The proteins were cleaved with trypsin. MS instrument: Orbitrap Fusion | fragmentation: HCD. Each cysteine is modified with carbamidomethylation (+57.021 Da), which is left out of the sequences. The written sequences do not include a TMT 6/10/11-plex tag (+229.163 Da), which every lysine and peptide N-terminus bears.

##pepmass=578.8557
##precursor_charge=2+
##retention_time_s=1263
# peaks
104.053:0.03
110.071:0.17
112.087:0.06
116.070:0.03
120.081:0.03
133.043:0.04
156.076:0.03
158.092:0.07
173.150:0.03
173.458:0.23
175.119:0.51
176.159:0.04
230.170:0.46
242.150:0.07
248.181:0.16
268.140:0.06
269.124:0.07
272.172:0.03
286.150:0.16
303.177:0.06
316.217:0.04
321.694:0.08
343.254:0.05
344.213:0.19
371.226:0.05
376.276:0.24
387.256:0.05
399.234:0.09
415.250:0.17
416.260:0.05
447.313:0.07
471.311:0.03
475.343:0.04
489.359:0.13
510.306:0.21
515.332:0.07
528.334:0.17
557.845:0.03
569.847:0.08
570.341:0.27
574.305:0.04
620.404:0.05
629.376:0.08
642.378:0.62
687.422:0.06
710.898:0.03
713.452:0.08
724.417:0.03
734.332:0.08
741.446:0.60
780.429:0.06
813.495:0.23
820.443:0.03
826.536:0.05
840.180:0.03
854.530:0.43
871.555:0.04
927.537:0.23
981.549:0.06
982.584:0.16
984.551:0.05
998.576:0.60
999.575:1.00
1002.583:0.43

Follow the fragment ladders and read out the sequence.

For precursor m/z 578.8557 and charge 2+: neutral mass 1155.697 Da.

y ions: C-terminus first, starting mass water plus a proton (19.018):
y1 175.119: +156.101 = R
y2 303.177: +128.058 = Q
y3 416.260: +113.083 = L/I
y4 515.332: +99.072 = V
y5 629.376: +114.044 = N
y7 813.495: +184.119 = a gap that fits A + L/I (order open)
Difference between MH+ and the last y ion: 343.21 = N with the terminal +229.16

Series: b; read from: N-terminus; start: a proton (1.007):
b1 344.213: +343.206 = N with the terminal +229.16
b2 415.250: +71.037 = A
b3 528.334: +113.084 = L/I
b4 642.378: +114.044 = N
b5 741.446: +99.068 = V
b6 854.530: +113.084 = L/I
b7 982.584: +128.054 = Q
Spacing between the final b ion and MH+ minus water: 156.11 = R

The peptide comes out as NALNVLQR, calculated mass 1155.693 Da. These steps cannot tell L from I.

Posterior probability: 99%
Identified fragments: 175.12 y1, 303.18 y2, 416.26 y3, 515.33 y4, 629.38 y5, 813.50 y7, 344.21 b1, 415.25 b2, 528.33 b3, 642.38 b4, 741.45 b5, 854.53 b6, 982.58 b7, 158.09 y1-NH3, 286.15 y2-NH3, 399.23 y3-NH3, 724.42 b5-NH3, 316.22 a1, 387.26 a2, 713.45 a5, 826.54 a6, 569.85 prec-H2O++, 570.34 prec-NH3++, 242.15 internal LQ, 112.09 imm. R-NH3, 230.17 intact tag